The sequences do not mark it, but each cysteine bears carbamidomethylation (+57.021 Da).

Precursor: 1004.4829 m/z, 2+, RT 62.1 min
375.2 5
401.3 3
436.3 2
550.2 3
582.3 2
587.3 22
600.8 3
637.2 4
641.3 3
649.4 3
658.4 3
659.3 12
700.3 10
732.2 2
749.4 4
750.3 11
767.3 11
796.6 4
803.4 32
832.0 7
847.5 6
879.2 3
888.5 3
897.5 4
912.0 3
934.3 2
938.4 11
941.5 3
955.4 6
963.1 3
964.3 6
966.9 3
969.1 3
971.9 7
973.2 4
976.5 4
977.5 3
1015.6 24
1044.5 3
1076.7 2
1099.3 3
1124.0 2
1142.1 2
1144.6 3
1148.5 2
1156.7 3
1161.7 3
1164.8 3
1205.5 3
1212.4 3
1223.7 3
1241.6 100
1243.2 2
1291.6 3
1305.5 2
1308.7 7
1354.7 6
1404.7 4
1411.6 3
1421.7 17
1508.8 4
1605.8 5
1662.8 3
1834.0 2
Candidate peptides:
1) ANCGPPGLPEPAFLPDAER, 99%
Modifications: only the fixed ones | Chemical formula: C88H134N24O28S | Error: -0.4 ppm | Explained intensity: 68% | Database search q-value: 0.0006 | Observed mass: 2006.951 Da | Order not shown by the fragments: P6-G7, P9-E10, P11-A12, P15-E18
Peak assignments:
587.3  y5
637.2  b7-NH3
700.3  y6
749.4  b8-H2O
750.3  b8-NH3
767.3  b8
803.4  y15²⁺
832.0  y16²⁺
847.5  y7
912.0  y17²⁺
969.1  y18²⁺
976.5  b10-NH3
977.5  b10-NH3 13C
1015.6  y9
1161.7  b12
1223.7  y11-H2O
1241.6  y11
1291.6  b13-NH3
1308.7  b13
1354.7  y12
1404.7  b14-NH3
1421.7  b14
1508.8  y14
1662.8  y16
1834.0  b18

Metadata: The study covers Mus musculus and Rattus norvegicus. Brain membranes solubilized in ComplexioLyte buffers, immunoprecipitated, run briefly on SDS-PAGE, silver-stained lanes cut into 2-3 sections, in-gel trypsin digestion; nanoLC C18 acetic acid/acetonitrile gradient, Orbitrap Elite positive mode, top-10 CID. Conditions of this sample: method: Orbitrap Elite, nanoLC-MS/MS, CID top-10, positive; genotype: wild type; treatment: affinity purification with anti-GluA1-4 antibody mix. Protein cleavage by trypsin. Peptides were fragmented with CID. MS2 resolution: low (0.5 m/z tolerance).